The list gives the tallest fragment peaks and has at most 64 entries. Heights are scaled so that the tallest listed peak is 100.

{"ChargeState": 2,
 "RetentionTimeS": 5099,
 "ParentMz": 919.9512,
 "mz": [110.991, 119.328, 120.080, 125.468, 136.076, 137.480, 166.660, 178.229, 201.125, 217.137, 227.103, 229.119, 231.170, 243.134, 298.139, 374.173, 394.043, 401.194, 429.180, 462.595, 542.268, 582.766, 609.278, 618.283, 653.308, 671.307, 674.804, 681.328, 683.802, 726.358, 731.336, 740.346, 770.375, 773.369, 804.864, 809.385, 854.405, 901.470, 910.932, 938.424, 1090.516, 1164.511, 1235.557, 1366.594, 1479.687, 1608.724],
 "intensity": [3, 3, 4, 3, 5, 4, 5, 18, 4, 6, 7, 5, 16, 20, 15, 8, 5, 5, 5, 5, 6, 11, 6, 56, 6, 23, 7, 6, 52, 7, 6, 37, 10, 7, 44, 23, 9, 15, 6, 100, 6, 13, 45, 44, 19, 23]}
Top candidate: VHVSEEGAEPEAMLEVL (99%)
Mods: none | Elemental formula: C79H127N19O29S | Calculated mass: 1837.8768 Da | Error: +6.0 ppm | Intensity explained: 86% | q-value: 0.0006 | Protein: Gelsolin (GSN, Q3SX14) | Location: 207-223 | Precursor neutral mass: 1837.888 Da | Peptide ends: one end was not made by the enzyme | Order not shown by the fragments: V1-E6, G7-A8, P10-E11
Matched peaks: 231.170: y_2 | 901.470: y_8 | 681.328: b_6 | 809.385: b_8 | 938.424: b_9 | 1164.511: b_11 | 582.766: b_11++ | 1235.557: b_12 | 618.283: b_12++ | 1366.594: b_13 | 683.802: b_13++ | 1479.687: b_14 | 740.346: b_14++ | 1608.724: b_15 | 804.864: b_15++ | 854.405: b_16++ | 609.278: b_12-H2O++ | 674.804: b_13-H2O++ | 731.336: b_14-H2O++ | 910.932: prec-H2O++ | 201.125: int. EV-CO | 227.103: int. EP | 229.119: int. EV | 243.134: int. LE | 298.139: int. AEP | 374.173: int. MLE | 429.180: int. PEAM | 542.268: int. PEAML | 671.307: int. PEAMLE

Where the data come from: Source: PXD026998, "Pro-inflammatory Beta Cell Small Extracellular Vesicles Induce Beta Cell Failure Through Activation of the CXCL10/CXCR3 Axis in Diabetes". organism=Mus musculus. Recorded for this sample: strain: MIN6; material: small extracellular vesicles from beta cells. Digested with trypsin. The spectra come from Orbitrap Fusion Lumos, and fragmentation was by HCD.